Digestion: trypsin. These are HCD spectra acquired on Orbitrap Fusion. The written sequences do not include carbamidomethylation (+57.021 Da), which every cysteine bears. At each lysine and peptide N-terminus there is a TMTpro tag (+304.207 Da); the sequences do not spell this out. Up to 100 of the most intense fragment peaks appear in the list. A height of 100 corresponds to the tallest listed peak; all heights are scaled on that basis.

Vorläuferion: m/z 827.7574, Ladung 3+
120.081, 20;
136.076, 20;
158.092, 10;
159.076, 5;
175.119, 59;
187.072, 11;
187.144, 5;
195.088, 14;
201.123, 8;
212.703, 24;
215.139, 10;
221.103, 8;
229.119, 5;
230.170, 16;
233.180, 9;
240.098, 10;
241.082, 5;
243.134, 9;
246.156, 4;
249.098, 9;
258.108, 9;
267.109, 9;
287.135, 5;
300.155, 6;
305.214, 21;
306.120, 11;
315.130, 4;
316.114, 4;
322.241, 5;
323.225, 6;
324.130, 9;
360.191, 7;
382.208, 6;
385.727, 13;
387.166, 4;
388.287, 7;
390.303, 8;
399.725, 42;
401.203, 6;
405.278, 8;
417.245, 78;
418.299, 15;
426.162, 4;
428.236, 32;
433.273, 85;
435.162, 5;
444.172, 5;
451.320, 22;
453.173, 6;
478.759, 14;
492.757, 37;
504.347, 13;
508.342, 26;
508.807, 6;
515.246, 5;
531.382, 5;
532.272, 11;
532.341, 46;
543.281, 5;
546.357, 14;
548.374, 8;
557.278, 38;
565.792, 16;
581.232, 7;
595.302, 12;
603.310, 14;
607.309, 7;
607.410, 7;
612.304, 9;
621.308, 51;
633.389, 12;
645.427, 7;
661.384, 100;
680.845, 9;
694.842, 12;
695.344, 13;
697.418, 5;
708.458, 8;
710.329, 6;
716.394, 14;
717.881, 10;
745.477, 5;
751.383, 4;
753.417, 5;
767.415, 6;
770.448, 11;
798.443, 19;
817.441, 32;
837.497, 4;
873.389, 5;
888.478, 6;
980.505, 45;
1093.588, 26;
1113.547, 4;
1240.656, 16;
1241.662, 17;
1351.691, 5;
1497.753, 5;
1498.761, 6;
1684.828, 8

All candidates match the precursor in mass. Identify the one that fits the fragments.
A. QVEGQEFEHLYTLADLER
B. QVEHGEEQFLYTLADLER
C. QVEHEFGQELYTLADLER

B. Count the b and y ions that match: 13 for A, 22 for B and 15 for C.

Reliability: almost certain
Peak identities: 120.081: immonium F, 136.076: immonium Y, 158.092: y1-NH3, 159.076: int GE-CO, 175.119: y1, 187.072: int GE, 187.144: int TL-CO, 195.088: int HG, 201.123: int VE-CO, 215.139: int TL, 229.119: int VE, 240.098: int EQ-H2O, 243.134: int LE, 249.098: int EH-H2O, 258.108: int EQ, 267.109: int EH, 287.135: y2-NH3, 300.155: int LAD, 305.214: tag ion, 306.120: int EHG-H2O, 316.114: int GEE, 324.130: int EHG, 399.725: b4(2+), 401.203: int TLAD, 405.278: a1, 417.245: y3, 428.236: b5(2+), 433.273: b1, 444.172: int GEEQ, 453.173: int EHGE, 492.757: b6(2+), 504.347: a2, 515.246: y4-NH3, 532.272: y4, 532.341: b2, 557.278: b7(2+), 603.310: y5, 612.304: b8-H2O(2+), 621.308: b8(2+), 633.389: a3, 661.384: b3, 694.842: b9(2+), 695.344: b9(2+) isotope, 716.394: y6, 751.383: b10(2+), 770.448: a4, 798.443: b4, 817.441: y7, 980.505: y8, 1093.588: y9, 1113.547: b7, 1240.656: y10, 1241.662: y10 isotope, 1351.691: y11-NH3, 1497.753: y12, 1498.761: y12 isotope